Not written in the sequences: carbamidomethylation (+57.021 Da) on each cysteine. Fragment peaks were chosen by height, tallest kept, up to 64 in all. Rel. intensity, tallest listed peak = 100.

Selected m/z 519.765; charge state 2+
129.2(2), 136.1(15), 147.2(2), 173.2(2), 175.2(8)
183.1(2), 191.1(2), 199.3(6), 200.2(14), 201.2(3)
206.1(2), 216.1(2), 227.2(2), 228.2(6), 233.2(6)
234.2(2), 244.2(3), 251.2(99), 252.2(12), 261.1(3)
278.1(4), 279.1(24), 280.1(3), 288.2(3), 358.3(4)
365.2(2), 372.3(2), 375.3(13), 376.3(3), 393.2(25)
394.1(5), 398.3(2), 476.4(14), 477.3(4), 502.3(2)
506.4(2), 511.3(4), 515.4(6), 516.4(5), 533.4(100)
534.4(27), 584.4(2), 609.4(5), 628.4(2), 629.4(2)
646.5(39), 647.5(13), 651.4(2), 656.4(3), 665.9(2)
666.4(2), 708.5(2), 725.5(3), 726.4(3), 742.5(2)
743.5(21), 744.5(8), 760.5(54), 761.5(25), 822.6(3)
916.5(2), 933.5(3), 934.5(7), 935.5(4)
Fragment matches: 136.1 [imm. Y]; 175.2 [y1]; 251.2 [a2]; 261.1 [b2-H2O]; 279.1 [b2]; 288.2 [y2]; 358.3 [y3-NH3]; 365.2 [a3]; 375.3 [y3]; 393.2 [b3]; 394.1 [b3 iso1]; 476.4 [y4]; 477.3 [y4 iso1]; 515.4 [y5-H2O]; 533.4 [y5]; 534.4 [y5 iso1]; 628.4 [y6-H2O]; 646.5 [y6]; 647.5 [y6 iso1]; 742.5 [y7-H2O]; 743.5 [y7-NH3]; 744.5 [y7-NH3 iso1]; 760.5 [y7]; 761.5 [y7 iso1]
Interpretation: DYNLGTSLR
Confidence: 99%
Competing matches: nothing close
PTMs: none | Molecular formula: C44H71N13O16 | Monoisotopic mass: 1037.5142 Da | Explained intensity: 79% | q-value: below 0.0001 | Residues the ladder does not order: D1-Y2

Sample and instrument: The sample originates from Nitrosopumilus maritimus SCM1. Recorded for this sample: strain: SCM1; material: whole cells; medium: trace metal clean medium with 1 mM ammonia. Protease: trypsin. Instrument of acquisition: Orbitrap Fusion. Expect fragment mass errors of up to 0.5 m/z.